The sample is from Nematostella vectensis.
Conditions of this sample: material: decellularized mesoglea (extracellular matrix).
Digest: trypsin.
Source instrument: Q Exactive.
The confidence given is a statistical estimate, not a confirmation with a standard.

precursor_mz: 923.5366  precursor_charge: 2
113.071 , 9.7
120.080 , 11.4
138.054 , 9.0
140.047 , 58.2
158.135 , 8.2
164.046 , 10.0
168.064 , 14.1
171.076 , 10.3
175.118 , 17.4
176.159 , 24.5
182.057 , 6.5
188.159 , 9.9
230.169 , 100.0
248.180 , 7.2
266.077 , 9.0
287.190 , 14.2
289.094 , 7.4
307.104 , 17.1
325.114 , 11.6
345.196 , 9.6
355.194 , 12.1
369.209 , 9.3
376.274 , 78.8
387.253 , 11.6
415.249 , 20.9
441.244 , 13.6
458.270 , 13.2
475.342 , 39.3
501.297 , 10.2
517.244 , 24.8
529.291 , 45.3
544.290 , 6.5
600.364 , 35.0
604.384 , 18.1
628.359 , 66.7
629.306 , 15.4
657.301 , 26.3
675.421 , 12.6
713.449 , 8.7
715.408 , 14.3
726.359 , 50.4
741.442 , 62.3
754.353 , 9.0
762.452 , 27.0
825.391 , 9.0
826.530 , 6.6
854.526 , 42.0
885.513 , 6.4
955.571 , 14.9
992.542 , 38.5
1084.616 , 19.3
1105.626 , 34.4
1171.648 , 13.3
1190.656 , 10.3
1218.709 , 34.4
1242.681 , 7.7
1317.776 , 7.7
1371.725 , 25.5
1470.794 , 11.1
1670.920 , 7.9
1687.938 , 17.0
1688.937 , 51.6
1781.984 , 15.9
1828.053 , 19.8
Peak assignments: 230.169 = whole tag; 287.190 = b1; 376.274 = y1; 387.253 = a2; 415.249 = b2; 475.342 = y2; 501.297 = a3; 529.291 = b3; 600.364 = a4; 604.384 = y3; 628.359 = b4; 675.421 = y4; 713.449 = a5; 741.442 = b5; 762.452 = y5; 826.530 = a6; 854.526 = b6; 955.571 = b7; 992.542 = y7; 1084.616 = b8; 1105.626 = y8; 1171.648 = b9; 1218.709 = y9; 1242.681 = b10; 1317.776 = y10; 1371.725 = b11; 1470.794 = b12
Possible sequences:
#1 (tmt)-GQNVLLTESAEVK(tmt), probability 0.99
Mods: a TMT 6/10/11-plex tag on the N-terminus and a TMT 6/10/11-plex tag on K13; Intensity explained: 58%; Bonds covered: 12 of 12; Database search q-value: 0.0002; From protein: non-specific serine/threonine protein kinase (NEMVEDRAFT_v1g105663, A7S5T6); Protein's organism: Nematostella vectensis; Order not fixed by the main ion series: none